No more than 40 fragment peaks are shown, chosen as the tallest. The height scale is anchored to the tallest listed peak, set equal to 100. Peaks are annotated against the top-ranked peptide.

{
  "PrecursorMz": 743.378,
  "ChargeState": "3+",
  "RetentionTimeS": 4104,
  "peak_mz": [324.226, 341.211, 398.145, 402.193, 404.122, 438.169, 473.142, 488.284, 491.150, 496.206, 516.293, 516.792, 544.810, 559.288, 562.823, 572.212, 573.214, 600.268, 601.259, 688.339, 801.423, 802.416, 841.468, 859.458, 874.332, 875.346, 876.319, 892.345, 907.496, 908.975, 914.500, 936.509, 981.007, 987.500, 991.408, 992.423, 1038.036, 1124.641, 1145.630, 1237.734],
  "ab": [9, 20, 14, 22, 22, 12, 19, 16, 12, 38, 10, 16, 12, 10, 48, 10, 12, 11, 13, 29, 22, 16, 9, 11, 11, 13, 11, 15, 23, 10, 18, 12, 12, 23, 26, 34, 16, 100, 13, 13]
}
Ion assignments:
324.226	internal-LPL
404.122	b(3)
473.142	b(4)-H2O
491.150	b(4)
559.288	y(4)
562.823	y(9)^2
572.212	b(5)-H2O
688.339	y(5)
801.423	y(6)
874.332	b(8)-H2O
892.345	b(8)
914.500	y(7)
991.408	b(9)
1124.641	y(9)
1237.734	y(10)
Suggested sequence: [Carbamidomethyl]-AC[Carbamidomethyl]DSVTSNVLPLLLEQFHK
Estimated probability: 0.75
Also possible: none close
Precursor neutral mass: 2227.112 Da

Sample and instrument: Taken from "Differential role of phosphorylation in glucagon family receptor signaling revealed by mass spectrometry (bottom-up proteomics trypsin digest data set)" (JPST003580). Source organism: Homo sapiens. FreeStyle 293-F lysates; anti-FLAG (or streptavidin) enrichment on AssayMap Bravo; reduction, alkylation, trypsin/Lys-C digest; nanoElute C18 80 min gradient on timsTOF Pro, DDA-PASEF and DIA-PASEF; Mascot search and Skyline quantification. Sample details: strain: FreeStyle 293-F; material: cells; treatment: vehicle (DMSO); time: 10 min. The sample was digested using trypsin.